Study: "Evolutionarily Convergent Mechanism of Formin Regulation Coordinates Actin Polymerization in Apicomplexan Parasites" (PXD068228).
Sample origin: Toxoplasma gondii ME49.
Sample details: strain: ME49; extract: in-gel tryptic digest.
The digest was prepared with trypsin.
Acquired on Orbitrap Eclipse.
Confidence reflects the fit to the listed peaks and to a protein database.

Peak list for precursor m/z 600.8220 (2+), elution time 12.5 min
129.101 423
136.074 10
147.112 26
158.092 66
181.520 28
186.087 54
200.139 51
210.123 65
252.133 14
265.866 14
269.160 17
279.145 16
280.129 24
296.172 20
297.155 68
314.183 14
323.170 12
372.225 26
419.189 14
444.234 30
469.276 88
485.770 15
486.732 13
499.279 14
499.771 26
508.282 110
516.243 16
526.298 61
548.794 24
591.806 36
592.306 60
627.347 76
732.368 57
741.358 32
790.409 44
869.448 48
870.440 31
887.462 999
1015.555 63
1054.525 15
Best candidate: NAKPYTGPPQK
ID confidence: very strong, 99%
Modifications: none; Formula: C54H85N15O16; Monoisotopic mass: 1199.6299 Da; Precursor mass error: -0.4 ppm; Matched intensity: 90%; Bond coverage: 8 of 10; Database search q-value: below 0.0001; Organism: Toxoplasma gondii; Precursor neutral mass: 1199.629 Da; Residues the ladder does not order: N1-A2, P9-Q10
Explained peaks: 129.10 y1-H2O | 136.07 imm. Y | 147.11 y1 | 158.09 a2 | 186.09 b2 | 200.14 int(AK) | 252.13 int(GPP) | 296.17 b3-H2O | 297.16 b3-NH3 | 314.18 b3 | 323.17 int(PPQ) | 372.23 y3 | 419.19 int(PYTG) | 444.23 y8²⁺ | 469.28 y4 | 499.28 y9-H2O²⁺ | 499.77 y9-NH3²⁺ | 508.28 y9²⁺ | 516.24 int(PYTGP) | 526.30 y5 | 592.31 p-NH3²⁺ | 627.35 y6 | 732.37 b7 | 790.41 y7 | 869.45 y8-H2O | 870.44 y8-NH3 | 887.46 y8 | 1015.56 y9 | 1054.53 b10